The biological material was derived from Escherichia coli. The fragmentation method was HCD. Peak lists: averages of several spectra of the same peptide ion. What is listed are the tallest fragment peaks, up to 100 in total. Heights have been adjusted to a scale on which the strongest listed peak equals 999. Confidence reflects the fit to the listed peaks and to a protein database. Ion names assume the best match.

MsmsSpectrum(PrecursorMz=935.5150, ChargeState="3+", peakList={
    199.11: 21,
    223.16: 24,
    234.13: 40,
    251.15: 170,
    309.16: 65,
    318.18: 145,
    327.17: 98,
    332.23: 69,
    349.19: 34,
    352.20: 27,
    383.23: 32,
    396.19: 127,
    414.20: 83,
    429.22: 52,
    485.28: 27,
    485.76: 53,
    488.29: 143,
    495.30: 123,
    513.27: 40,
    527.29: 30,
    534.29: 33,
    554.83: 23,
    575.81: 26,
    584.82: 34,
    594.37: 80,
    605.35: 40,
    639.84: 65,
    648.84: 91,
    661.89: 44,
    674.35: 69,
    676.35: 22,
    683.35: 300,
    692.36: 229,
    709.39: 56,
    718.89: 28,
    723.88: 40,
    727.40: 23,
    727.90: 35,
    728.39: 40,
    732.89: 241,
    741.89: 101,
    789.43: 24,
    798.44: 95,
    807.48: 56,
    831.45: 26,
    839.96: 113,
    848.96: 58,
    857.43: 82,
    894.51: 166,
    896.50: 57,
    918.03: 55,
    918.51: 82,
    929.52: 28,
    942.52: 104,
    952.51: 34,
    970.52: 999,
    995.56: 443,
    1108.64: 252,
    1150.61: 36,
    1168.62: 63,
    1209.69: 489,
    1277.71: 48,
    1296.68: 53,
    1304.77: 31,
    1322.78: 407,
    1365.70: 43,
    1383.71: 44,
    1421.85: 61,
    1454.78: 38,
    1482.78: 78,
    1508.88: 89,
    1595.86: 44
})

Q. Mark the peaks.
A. {"332.23": "y3", "495.30": "y4", "594.37": "y5", "807.48": "y7", "894.51": "y8", "995.56": "y9", "1108.64": "y10", "554.83": "y10 2+", "1209.69": "y11", "605.35": "y11 2+", "1322.78": "y12", "661.89": "y12 2+", "1421.85": "y13", "1508.88": "y14", "918.03": "y17 2+", "1277.71": "y23 2+", "251.15": "b2", "352.20": "b3", "857.43": "b7", "429.22": "b7 2+", "970.52": "b8", "485.76": "b8 2+", "534.29": "b9 2+", "1168.62": "b10", "584.82": "b10 2+", "1296.68": "b11", "648.84": "b11 2+", "1383.71": "b12", "692.36": "b12 2+", "1482.78": "b13", "741.89": "b13 2+", "1595.86": "b14", "798.44": "b14 2+", "848.96": "b15 2+", "1304.77": "y12-H2O", "952.51": "b8-H2O", "1150.61": "b10-H2O", "575.81": "b10-H2O 2+", "639.84": "b11-H2O 2+", "1365.70": "b12-H2O", "683.35": "b12-H2O 2+", "732.89": "b13-H2O 2+", "789.43": "b14-H2O 2+", "839.96": "b15-H2O 2+", "896.50": "b16-H2O 2+", "223.16": "a2", "942.52": "a8", "1454.78": "a13", "929.52": "prec-H2O 3+", "199.11": "internal PT", "309.16": "internal PTQ-H2O", "327.17": "internal PTQ", "349.19": "internal YGK", "383.23": "internal AIPT", "414.20": "internal PTQS", "513.27": "internal PTQSV", "918.51": "y17 2+ isotope"}

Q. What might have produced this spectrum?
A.
- LHTYRDAIPTQSVLTITSNVVYGKK (0.99)

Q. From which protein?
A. Formate acetyltransferase 1 (pflB, P09373), residues 592 to 616.

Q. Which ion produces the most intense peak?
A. m/z 970.52 represents b8, namely the first 8 residues (LHTYRDAI), charge 1+.